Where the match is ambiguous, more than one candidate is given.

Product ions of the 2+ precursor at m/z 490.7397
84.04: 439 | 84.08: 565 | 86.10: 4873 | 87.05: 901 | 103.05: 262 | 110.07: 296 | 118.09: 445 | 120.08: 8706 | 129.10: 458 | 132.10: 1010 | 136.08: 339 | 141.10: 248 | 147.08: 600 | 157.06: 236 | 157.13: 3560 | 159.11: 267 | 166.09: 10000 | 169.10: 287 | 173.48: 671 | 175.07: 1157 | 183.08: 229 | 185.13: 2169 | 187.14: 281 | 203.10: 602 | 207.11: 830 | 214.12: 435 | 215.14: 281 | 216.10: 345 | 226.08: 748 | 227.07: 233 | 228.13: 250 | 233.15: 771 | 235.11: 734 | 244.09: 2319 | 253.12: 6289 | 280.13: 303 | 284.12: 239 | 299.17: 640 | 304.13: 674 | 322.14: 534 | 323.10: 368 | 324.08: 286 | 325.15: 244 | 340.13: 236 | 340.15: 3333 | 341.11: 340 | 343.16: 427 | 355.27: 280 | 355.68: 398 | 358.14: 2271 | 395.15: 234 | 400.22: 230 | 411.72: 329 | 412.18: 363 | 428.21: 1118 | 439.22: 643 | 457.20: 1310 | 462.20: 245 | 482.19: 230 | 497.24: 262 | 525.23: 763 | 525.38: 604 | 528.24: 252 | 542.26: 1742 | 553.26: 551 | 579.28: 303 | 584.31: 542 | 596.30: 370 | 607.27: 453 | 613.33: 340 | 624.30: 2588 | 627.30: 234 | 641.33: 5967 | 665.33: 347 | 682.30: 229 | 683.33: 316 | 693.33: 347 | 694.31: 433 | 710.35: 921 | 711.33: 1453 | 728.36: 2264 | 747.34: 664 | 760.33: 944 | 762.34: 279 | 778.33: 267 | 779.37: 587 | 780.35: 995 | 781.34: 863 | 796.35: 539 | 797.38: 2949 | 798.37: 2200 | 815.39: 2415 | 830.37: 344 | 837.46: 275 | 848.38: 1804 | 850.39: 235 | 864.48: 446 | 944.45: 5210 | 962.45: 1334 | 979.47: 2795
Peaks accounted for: 166.09 (y1 +F); 253.12 (y2 +S); 340.15 (y3 +S); 439.22 (y4 +V); 553.26 (y5 +N); 682.30 (y6 +E); 796.35 (y7 +N); 185.13 (b2 +AL); 299.17 (b3 +N); 428.21 (b4 +E); 542.26 (b5 +N); 641.33 (b6 +V); 728.36 (b7 +S); 815.39 (b8 +S); 235.11 (y2-H2O); 322.14 (y3-H2O); 778.33 (y7-H2O); 525.23 (b5-NH3); 624.30 (b6-NH3); 710.35 (b7-H2O); 711.33 (b7-NH3); 797.38 (b8-H2O); 798.37 (b8-NH3); 157.13 (a2); 400.22 (a4); 613.33 (a6); 147.08 (internal-SS-CO); 157.06 (internal-SS-H2O); 175.07 (internal-SS); 214.12 (internal-NV); 216.10 (internal-NE-CO); 226.08 (internal-NE-H2O); 228.13 (internal-LN); 244.09 (internal-NE); 325.15 (internal-ENV-H2O); 340.13 (internal-NEN-H2O); 343.16 (internal-ENV); 358.14 (internal-NEN); 457.20 (internal-NENV); 84.04 (immonium E-H2O); 86.10 (immonium L/I); 87.05 (immonium N); 120.08 (immonium F)
Candidates, best first: {"ALNENVSSF": 0.99}
Mass error: +3.8 ppm | Explained intensity: 70% | Backbone bonds with an ion: 7 of 8 | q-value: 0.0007 | Protein: UV radiation resistance-associated gene protein (UVRAG, Q9P2Y5) | Residues: 682-690 | Species: Homo sapiens | Observed mass: 979.465 Da | Order not fixed by the main ion series: A1-L2

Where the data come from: The sample was obtained from Homo sapiens. Recorded for this sample: run type: fraction series; strain: SK-N-MC expressing HLA-A*02:01; material: cells; health: Ewing sarcoma; treatment: untreated; extract: HLA class I peptides (bb7.2 immunoprecipitation); fraction: 6. The peptides were measured without protease digestion. Run on Orbitrap Fusion.